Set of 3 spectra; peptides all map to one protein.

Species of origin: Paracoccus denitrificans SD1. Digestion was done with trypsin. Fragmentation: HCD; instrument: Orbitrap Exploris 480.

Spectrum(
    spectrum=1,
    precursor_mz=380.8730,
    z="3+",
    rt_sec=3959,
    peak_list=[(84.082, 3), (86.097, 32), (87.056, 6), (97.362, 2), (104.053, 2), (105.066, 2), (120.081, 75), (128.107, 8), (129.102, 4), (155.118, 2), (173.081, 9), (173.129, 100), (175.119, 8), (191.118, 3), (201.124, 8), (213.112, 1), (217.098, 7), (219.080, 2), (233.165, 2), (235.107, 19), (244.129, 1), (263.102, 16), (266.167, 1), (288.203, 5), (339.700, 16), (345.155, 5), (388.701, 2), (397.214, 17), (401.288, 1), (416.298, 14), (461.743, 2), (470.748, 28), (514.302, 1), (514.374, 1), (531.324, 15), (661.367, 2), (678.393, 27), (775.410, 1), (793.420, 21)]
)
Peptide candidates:
- SIFDFDKIR - 0.99
Interpreted peaks: 84.082 is K-NH3 immonium; 86.097 is L/I immonium; 120.081 is F immonium; 173.129 is a2+; 175.119 is y1+; 201.124 is b2+; 235.107 is int FD-CO; 244.129 is int DK; 263.102 is int FD; 266.167 is y4++; 288.203 is y2+; 339.700 is y5++; 388.701 is y6-NH3++; 397.214 is y6++; 416.298 is y3+; 461.743 is y7-H2O++; 470.748 is y7++; 514.302 is y4-NH3+; 531.324 is y4+; 661.367 is y5-NH3+; 678.393 is y5+; 775.410 is y6-H2O+; 793.420 is y6+

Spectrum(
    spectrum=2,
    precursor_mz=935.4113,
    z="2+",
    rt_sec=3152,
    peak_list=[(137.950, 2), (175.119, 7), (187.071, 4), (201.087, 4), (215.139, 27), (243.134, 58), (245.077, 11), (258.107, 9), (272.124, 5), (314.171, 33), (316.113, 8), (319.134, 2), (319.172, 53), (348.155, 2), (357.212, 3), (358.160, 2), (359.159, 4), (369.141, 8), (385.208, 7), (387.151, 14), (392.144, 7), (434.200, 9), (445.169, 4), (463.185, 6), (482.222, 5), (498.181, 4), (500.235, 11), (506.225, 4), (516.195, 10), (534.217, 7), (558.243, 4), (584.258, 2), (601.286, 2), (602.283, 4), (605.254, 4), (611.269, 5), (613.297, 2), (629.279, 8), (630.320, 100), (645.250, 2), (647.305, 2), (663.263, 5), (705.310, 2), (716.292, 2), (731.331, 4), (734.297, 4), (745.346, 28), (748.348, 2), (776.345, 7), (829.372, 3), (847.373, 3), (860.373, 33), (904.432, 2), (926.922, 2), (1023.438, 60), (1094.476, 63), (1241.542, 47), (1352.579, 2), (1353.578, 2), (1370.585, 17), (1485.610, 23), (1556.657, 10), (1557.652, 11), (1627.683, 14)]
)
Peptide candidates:
- IEAADEFAYDDPVDGSR - 0.99
Interpreted peaks: 175.119 is y1+; 187.071 is int AD; 201.087 is int EA; 215.139 is a2+; 243.134 is b2+; 245.077 is int DE; 258.107 is int AAD; 272.124 is int EAA; 314.171 is b3+; 316.113 is int ADE; 319.172 is y3+; 348.155 is int EFA; 357.212 is a4+; 359.159 is int VDGS; 385.208 is b4+; 387.151 is int EAAD; 392.144 is int DEF; 434.200 is y4+; 463.185 is int ADEF; 482.222 is b5-H2O+; 500.235 is b5+; 601.286 is a6+; 611.269 is b6-H2O+; 613.297 is y6-NH3+; 629.279 is b6+; 630.320 is y6+; 734.297 is y13-H2O++; 745.346 is y7+; 748.348 is a7+; 776.345 is b7+; 829.372 is b8-H2O+; 860.373 is y8+; 1023.438 is y9+; 1094.476 is y10+; 1241.542 is y11+; 1352.579 is y12-H2O+; 1353.578 is y12-H2O+ 13C; 1370.585 is y12+; 1485.610 is y13+; 1556.657 is y14+; 1557.652 is y14+ 13C; 1627.683 is y15+

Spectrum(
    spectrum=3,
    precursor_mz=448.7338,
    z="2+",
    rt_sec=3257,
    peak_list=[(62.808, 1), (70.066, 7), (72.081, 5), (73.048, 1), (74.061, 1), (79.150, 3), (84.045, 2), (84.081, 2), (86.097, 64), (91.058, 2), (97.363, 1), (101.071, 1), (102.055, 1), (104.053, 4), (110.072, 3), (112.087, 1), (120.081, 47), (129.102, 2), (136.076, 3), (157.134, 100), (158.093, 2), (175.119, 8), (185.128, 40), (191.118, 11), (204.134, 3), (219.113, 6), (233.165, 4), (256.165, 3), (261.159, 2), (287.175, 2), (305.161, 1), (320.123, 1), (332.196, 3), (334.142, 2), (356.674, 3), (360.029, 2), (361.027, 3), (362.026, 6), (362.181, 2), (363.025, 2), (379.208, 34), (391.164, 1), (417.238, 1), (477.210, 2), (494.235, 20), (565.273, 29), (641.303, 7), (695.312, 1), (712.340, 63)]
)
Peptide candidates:
- ALFADGFR - 0.99
Interpreted peaks: 86.097 is L/I immonium; 112.087 is R-NH3 immonium; 120.081 is F immonium; 157.134 is a2+; 158.093 is y1-NH3+; 175.119 is y1+; 185.128 is b2+; 191.118 is int FA-CO; 219.113 is int FA; 233.165 is int LF-CO; 261.159 is int LF; 305.161 is y2-NH3+; 320.123 is int DGF; 332.196 is b3+; 334.142 is int FAD; 356.674 is y6++; 362.181 is y3-NH3+; 379.208 is y3+; 391.164 is int FADG; 477.210 is y4-NH3+; 494.235 is y4+; 565.273 is y5+; 695.312 is y6-NH3+; 712.340 is y6+

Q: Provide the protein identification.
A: phosphoglucomutase (alpha-D-glucose-1,6-bisphosphate-dependent) (Pden_4423, A1BAE3).

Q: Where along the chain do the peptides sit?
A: SIFDFDKIR (191-199), ALFADGFR (200-207), IEAADEFAYDDPVDGSR (449-465).

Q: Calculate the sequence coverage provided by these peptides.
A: Of 543 residues, they cover 34 (6%).